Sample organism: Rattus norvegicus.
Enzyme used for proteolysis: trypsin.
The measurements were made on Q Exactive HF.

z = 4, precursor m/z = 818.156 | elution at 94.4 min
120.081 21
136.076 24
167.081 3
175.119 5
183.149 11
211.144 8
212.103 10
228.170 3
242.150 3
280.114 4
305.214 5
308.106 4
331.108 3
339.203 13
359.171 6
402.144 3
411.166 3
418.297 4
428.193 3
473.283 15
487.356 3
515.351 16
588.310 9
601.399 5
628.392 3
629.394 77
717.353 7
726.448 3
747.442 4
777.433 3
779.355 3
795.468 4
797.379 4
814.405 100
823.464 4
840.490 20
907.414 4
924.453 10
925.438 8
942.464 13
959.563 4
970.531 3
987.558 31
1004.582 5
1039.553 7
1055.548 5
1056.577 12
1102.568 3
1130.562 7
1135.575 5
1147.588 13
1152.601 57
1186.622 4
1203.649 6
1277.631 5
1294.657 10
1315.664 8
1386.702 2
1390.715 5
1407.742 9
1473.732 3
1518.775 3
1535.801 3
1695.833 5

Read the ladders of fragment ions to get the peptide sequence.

A precursor at m/z 818.156 with charge 4+ means a neutral mass of 3268.595 Da.

Series: y; read from: C-terminus; start: water plus a proton (19.018):
y1 175.119: +156.101 = R
y ion 473.283: +298.164 = unidentified residues
y ion 588.310: +115.027 = D
y ion 717.353: +129.043 = E
y ion 814.405: +97.052 = P
y ion 942.464: +128.059 = Q
y ion 1055.548: +113.084 = L/I
y ion 1152.601: +97.053 = P
y ion 1315.664: +163.063 = Y
y ion 1386.702: +71.038 = A
y ion 1473.732: +87.030 = S
Last y ion to whole peptide (MH+): 1795.87 = unidentified residues

b series | from N-terminus | start H+ (1.007):
b2 515.351: +514.344 = perhaps L/I + P, after taking off the terminal +304.21 (order unknown)
b3 629.394: +114.043 = N
b4 726.448: +97.054 = P
b5 840.490: +114.042 = N
b6 987.558: +147.068 = F
b7 1147.588: +160.030 = C(+57.02)
b8 1294.657: +147.069 = F
b9 1407.742: +113.085 = L/I
b10 1535.801: +128.059 = Q
b11 1695.833: +160.032 = C(+57.02)

From b 1695.833, y 1473.732 and the neutral mass: 101.04 = T

Putting the steps together: [gap 514.344]NPNFC(+57.02)FLQC(+57.02)TSAYPLQPED[gap 298.164]R. This is not a full sequence. Any L could be I.

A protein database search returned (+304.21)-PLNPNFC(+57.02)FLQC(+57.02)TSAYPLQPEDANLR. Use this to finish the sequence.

(+304.21)-PL accounts for the 514.344 gap (calc. 514.344).
ANL accounts for the 298.164 gap (calc. 298.164).
Peptide mass: 3268.597 Da (calculated).

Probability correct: 0.98
Peak annotations:
120.081	immonium F
136.076	immonium Y
175.119	y1
183.149	int(PL-CO)
211.144	int(PL)
212.103	int(NP)
242.150	int(LQ)
305.214	tag ion
308.106	int(FC(+57.02))
339.203	int(PLQ)
359.171	int(PNF)
473.283	y4
487.356	a2
515.351	b2
588.310	y5
601.399	a3
629.394	b3
717.353	y6
726.448	b4
779.355	int(PNFC(+57.02)FL)
797.379	y7-NH3
814.405	y7
823.464	b5-NH3
840.490	b5
924.453	y8-H2O
925.438	y8-NH3
942.464	y8
959.563	a6
970.531	b6-NH3
987.558	b6
1055.548	y9
1130.562	b7-NH3
1135.575	y10-NH3
1147.588	b7
1152.601	y10
1277.631	b8-NH3
1294.657	b8
1315.664	y11
1386.702	y12
1390.715	b9-NH3
1407.742	b9
1473.732	y13
1518.775	b10-NH3
1535.801	b10
1695.833	b11